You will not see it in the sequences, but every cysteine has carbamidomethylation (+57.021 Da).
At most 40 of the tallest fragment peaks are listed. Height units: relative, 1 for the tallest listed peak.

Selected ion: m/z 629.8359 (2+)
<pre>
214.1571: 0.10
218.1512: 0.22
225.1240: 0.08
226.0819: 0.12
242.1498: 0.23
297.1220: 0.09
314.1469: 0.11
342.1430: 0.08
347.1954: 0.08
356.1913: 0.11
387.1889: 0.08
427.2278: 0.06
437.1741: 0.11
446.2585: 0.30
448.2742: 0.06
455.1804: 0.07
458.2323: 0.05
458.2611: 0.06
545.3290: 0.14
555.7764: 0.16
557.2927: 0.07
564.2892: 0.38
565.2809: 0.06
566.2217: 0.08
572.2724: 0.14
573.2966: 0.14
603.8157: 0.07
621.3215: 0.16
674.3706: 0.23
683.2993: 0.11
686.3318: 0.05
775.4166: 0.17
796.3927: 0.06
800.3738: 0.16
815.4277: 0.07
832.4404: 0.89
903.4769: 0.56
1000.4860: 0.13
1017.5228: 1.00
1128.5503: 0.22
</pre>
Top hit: none found

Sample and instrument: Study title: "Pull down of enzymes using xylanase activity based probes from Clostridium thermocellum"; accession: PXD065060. Sample from Acetivibrio thermocellus DSM 2360. The proteins had been digested by trypsin. The instrument in this experiment was timsTOF HT.